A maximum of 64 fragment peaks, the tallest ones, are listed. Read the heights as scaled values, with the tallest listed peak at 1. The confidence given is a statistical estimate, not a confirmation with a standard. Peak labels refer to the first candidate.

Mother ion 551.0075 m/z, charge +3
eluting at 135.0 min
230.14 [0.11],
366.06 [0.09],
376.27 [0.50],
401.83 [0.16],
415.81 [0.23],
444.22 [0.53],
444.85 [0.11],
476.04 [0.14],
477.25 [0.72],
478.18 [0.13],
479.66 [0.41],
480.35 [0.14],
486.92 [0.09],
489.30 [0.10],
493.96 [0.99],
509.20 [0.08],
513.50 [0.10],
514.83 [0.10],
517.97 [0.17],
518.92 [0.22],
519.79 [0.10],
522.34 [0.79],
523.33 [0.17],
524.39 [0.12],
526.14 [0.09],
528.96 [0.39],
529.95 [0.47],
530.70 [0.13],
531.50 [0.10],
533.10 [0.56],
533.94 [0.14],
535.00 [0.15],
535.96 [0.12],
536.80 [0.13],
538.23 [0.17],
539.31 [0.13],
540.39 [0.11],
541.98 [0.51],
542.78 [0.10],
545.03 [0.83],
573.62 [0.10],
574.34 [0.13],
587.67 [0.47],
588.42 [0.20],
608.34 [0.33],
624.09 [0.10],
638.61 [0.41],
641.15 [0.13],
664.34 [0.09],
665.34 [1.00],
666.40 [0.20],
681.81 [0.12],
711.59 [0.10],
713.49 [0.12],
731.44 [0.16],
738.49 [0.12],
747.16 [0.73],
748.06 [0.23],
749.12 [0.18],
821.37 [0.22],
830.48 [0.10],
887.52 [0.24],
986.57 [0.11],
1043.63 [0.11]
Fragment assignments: 376.27 -> y1 | 477.25 -> y2 | 608.34 -> y3 | 665.34 -> y4 | 821.37 -> y6 | 731.44 -> b4 | 830.48 -> b5 | 415.81 -> b5^2+ | 887.52 -> b6 | 444.22 -> b6^2+ | 986.57 -> b7 | 493.96 -> b7^2+ | 1043.63 -> b8 | 522.34 -> b8^2+ | 587.67 -> b9^2+ | 638.61 -> b10^2+ | 545.03 -> prec-H2O^3+ | 478.18 -> y2 M+1 | 666.40 -> y4 M+1
Likeliest peptide: [TMT6plex]-RVFVVGVGMTK[TMT6plex]
Probability correct: 99%
Modifications: a TMT 6/10/11-plex tag on the N-terminus and a TMT 6/10/11-plex tag on K11; Monoisotopic mass: 1650.0057 Da; Precursor error: -3.0 ppm; Bonds covered: 7 of 10; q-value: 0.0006; Protein's organism: Rattus norvegicus; Precursor neutral mass: 1650.001 Da

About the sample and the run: In terms of species, the sample is from Rattus norvegicus. Sample conditions: strain: Han Wistar (RjHan:WI); time: 12 weeks on diet; diet: CDAA and CSAA animals mixed in one TMT plex. The protease here was trypsin. The fragmentation method was CID, and the measurements were made on Orbitrap Fusion Lumos. MS2 resolution: low (0.5 m/z tolerance).